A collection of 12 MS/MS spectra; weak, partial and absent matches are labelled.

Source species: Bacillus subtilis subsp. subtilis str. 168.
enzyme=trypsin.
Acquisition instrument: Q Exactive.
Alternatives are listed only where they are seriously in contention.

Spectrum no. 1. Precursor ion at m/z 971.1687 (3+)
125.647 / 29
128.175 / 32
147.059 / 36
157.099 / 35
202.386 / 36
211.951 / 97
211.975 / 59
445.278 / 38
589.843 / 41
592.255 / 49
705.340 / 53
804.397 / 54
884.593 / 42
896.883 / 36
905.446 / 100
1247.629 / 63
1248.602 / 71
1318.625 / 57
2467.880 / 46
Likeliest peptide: VLC[+71.0371]LASGGGQQGPVLAAAGADVTVLDNSEK
Certainty: 0.60
Other candidates: something unlisted - 0.40
Peak assignments: 592.255 y5 | 705.340 y6 | 804.397 y7 | 905.446 y8 | 1247.629 y12 | 1318.625 y13

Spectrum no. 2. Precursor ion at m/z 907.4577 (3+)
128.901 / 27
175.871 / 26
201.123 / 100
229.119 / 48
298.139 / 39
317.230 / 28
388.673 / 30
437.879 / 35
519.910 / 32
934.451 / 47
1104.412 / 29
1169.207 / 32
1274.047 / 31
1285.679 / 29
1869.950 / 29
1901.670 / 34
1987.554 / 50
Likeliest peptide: EVPEAPHEVLLALDATTGQNAM(ox)AQAK
Certainty: 0.60
Other candidates: something unlisted - 0.40
Peak assignments: 201.123 a2 | 229.119 b2 | 298.139 int(PEA) | 934.451 y9 | 1285.679 b12

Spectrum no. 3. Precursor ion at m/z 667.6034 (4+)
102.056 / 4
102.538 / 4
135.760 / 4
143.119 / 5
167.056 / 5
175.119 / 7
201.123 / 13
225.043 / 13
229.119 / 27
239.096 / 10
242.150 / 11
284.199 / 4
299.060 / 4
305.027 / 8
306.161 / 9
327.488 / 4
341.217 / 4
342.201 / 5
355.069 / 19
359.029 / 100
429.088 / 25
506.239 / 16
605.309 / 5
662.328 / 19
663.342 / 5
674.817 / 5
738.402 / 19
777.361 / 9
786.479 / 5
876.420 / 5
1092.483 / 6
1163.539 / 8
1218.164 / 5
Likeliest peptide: VEIAPEVIEVIAGIAASEVDGVAEMR
Certainty: 0.90
Explained intensity: 45%
Order taken from the database: V1-E2, A4-V7, I8-A15, S17-E18, A23-E24
Peak assignments: 102.056 imm(E) | 175.119 y1 | 201.123 a2 | 229.119 b2 | 242.150 int(IAG) | 284.199 int(VIA) | 306.161 y2 | 341.217 int(VIAG) | 342.201 b3 | 506.239 y4 | 605.309 y5 | 662.328 y6 | 663.342 prec-NH3⁴⁺ | 738.402 b7 | 777.361 y7 | 876.420 y8 | 1092.483 y10 | 1163.539 y11

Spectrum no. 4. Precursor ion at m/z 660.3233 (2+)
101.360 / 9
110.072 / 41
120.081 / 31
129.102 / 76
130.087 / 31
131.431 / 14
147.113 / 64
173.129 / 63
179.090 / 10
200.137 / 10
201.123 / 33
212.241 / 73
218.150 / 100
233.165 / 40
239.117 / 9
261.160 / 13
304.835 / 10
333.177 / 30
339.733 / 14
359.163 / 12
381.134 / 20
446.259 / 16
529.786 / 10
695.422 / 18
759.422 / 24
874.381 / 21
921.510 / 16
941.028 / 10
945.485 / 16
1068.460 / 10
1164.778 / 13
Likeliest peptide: C[+71.0371]SHTFNLLDAK
Certainty: 0.90
Peak assignments: 110.072 imm(H) | 120.081 imm(F) | 129.102 y1-H2O | 130.087 y1-NH3 | 147.113 y1 | 201.123 y2-NH3 | 218.150 y2 | 333.177 y3 | 381.134 b3-H2O | 446.259 y4 | 529.786 y9²⁺ | 874.381 b7 | 921.510 y8

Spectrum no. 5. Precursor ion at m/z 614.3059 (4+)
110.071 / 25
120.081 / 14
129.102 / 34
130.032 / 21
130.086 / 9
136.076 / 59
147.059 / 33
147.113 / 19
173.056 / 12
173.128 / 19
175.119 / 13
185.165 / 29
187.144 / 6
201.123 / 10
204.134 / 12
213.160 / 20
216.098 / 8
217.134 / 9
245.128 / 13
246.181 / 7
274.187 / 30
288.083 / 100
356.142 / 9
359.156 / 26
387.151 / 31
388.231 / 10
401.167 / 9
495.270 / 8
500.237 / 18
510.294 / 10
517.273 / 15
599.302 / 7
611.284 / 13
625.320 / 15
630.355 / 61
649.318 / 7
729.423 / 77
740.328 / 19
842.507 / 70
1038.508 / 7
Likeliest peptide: LKDEYC[+71.0371]PFIHVLNDADYTVK
Certainty: 0.90
Peak assignments: 110.071 imm(H) | 120.081 imm(F) | 129.102 y1-H2O | 130.086 y1-NH3 | 136.076 imm(Y) | 147.113 y1 | 246.181 y2 | 510.294 y4 | 625.320 y5 | 649.318 b5 | 1038.508 y9

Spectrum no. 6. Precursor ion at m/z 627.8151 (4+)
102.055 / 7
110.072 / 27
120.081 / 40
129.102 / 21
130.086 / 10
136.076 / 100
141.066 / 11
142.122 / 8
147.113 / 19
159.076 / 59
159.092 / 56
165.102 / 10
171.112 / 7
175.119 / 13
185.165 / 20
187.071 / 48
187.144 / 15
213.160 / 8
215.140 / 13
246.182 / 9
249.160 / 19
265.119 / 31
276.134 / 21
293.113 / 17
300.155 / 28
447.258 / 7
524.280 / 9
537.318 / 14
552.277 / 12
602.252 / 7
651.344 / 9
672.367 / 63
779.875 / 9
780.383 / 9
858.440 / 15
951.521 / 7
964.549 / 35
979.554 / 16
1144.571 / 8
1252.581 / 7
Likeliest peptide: DALVATEHLPPYEDVWPQKGDK
Certainty: 0.90
Explained intensity: 67%
Order taken from the database: D1-A2, V4-L9, P11-V15, P17-Q18, K19-D21
Peak assignments: 102.055 imm(E) | 110.072 imm(H) | 129.102 y1-H2O | 130.086 y1-NH3 | 136.076 imm(Y) | 147.113 y1 | 159.076 a2 | 159.092 imm(W) | 171.112 int(VA) | 185.165 int(LV-CO) | 187.071 b2 | 213.160 int(LV) | 265.119 int(YE-CO) | 293.113 int(YE) | 300.155 b3 | 447.258 y4 | 524.280 b10²⁺ | 672.367 y6 | 779.875 y13²⁺ | 780.383 y13²⁺ iso1 | 858.440 y7

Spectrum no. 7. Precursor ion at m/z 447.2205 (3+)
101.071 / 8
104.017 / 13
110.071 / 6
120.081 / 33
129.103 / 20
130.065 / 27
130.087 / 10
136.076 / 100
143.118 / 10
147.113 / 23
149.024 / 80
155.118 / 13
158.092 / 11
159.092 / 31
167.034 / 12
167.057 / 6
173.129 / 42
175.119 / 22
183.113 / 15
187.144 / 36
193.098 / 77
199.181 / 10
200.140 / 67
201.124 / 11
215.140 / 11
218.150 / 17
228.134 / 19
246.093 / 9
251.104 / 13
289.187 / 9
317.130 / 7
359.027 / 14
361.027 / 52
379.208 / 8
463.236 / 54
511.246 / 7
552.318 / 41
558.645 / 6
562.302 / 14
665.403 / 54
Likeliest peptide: GYSLGNWVC[+71.0371]AAK
Certainty: 0.90
Peak assignments: 129.103 y1-H2O | 130.087 y1-NH3 | 136.076 imm(Y) | 147.113 y1 | 159.092 imm(W) | 193.098 a2 | 200.140 y2-H2O | 201.124 y2-NH3 | 218.150 y2 | 289.187 y3 | 317.130 int(C[+71.0371]AA) | 463.236 y4 | 562.302 y5

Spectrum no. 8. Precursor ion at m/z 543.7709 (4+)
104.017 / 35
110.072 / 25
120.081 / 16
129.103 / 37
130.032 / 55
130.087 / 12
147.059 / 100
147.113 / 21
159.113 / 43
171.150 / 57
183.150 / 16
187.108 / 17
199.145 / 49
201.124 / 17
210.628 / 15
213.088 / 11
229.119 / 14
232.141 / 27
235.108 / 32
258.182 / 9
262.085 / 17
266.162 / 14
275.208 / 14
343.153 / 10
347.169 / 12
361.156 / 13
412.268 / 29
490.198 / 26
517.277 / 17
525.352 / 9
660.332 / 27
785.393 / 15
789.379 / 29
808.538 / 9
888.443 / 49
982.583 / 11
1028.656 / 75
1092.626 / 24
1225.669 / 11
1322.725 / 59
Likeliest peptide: SVC[+71.0371]SLDC[+71.0371]PDQC[+71.0371]GLLIHKK
Certainty: 0.90
Peak assignments: 110.072 imm(H) | 129.103 y1-H2O | 130.087 y1-NH3 | 147.113 y1 | 159.113 a2 | 187.108 b2 | 258.182 y2-NH3 | 275.208 y2 | 361.156 b3 | 412.268 y3 | 490.198 int(C[+71.0371]SLD) | 525.352 y4 | 808.538 y7 | 982.583 y8 | 1225.669 y10 | 1322.725 y11

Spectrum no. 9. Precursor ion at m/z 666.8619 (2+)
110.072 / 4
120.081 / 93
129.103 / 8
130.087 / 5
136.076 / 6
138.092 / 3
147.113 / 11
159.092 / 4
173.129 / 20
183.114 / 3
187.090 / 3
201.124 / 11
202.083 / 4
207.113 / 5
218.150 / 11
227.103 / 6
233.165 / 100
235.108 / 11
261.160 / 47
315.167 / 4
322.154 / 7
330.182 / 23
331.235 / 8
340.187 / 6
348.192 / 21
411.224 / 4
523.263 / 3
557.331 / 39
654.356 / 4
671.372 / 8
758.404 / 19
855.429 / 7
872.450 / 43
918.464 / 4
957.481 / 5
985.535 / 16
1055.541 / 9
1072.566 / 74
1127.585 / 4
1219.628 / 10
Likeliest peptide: IFSLNSNPELAK
Certainty: 0.99
Explained intensity: 89%
Order taken from the database: P8-E9
Peak assignments: 120.081 imm(F) | 129.103 y1-H2O | 130.087 y1-NH3 | 147.113 y1 | 201.124 y2-NH3 | 202.083 int(NS) | 207.113 int(FS-CO) | 218.150 y2 | 227.103 int(PE) | 233.165 a2 | 235.108 int(FS) | 261.160 b2 | 315.167 int(SLN) | 330.182 b3-H2O | 331.235 y3 | 340.187 int(PEL) | 348.192 b3 | 411.224 int(PELA) | 557.331 y5 | 671.372 y6 | 758.404 y7 | 855.429 b8-H2O | 872.450 y8 | 985.535 y9 | 1055.541 y10-NH3 | 1072.566 y10 | 1219.628 y11

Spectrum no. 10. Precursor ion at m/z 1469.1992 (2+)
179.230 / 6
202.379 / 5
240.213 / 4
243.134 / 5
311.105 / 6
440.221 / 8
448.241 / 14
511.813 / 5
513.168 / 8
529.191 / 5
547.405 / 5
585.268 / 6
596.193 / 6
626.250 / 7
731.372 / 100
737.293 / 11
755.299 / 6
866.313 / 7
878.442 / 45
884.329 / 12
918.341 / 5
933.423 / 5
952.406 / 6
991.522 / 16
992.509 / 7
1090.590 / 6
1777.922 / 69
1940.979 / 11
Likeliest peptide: IEESDM(ox)YLYPDLNTFVIFPWTAEK
Certainty: 0.90
Explained intensity: 80%
Order taken from the database: I1-E2, E3-Y7, P10-F15, P19-W20, T21-K24
Peak assignments: 243.134 b2 | 311.105 int(M(ox)Y) | 440.221 int(YLY) | 448.241 y4 | 513.168 int(SDM(ox)Y) | 585.268 int(PWTAE) | 731.372 y6 | 866.313 b7-H2O | 878.442 y7 | 884.329 b7 | 933.423 b8-CH4SO | 991.522 y8 | 1090.590 y9 | 1777.922 y15 | 1940.979 y16

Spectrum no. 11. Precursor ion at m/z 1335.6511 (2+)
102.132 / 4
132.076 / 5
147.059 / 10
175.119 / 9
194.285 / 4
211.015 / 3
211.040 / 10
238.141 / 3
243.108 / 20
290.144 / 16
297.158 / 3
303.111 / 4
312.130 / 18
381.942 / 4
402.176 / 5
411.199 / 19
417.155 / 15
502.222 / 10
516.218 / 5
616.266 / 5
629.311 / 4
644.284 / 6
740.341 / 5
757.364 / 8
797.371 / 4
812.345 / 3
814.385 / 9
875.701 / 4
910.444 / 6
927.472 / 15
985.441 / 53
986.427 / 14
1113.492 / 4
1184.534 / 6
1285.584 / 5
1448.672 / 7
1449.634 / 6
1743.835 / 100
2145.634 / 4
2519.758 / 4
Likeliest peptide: NQC[+71.0371]VQLGIPVVYTAQPGSQNPDDR
Certainty: 0.90
Peak assignments: 175.119 y1 | 243.108 b2 | 290.144 y2 | 297.158 int(AQP) | 303.111 int(QC[+71.0371]) | 417.155 b3 | 502.222 y4 | 516.218 b4 | 616.266 y5 | 644.284 b5 | 740.341 b6-NH3 | 757.364 b6 | 797.371 b7-NH3 | 814.385 b7 | 910.444 b8-NH3 | 927.472 b8 | 985.441 y9 | 1113.492 y10 | 1184.534 y11 | 1285.584 y12 | 1743.835 y16

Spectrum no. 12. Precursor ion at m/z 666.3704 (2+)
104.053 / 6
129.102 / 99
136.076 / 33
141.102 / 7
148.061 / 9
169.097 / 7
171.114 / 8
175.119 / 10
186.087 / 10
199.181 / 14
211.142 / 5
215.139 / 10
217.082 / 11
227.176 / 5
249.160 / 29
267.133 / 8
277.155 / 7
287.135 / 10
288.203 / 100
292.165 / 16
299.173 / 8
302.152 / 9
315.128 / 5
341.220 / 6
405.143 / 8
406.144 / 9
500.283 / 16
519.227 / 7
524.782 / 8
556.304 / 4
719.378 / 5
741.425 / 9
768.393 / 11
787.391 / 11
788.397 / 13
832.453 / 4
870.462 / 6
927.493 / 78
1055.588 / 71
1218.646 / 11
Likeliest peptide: IYKGEQLPDLR
Certainty: 0.99
Explained intensity: 58%
Order taken from the database: P8-D9
Peak assignments: 136.076 imm(Y) | 175.119 y1 | 211.142 int(LP) | 249.160 a2 | 277.155 b2 | 288.203 y2 | 292.165 int(YK) | 315.128 int(GEQ) | 500.283 y4 | 719.378 b6 | 741.425 y6 | 832.453 b7 | 870.462 y7 | 927.493 y8 | 1055.588 y9 | 1218.646 y10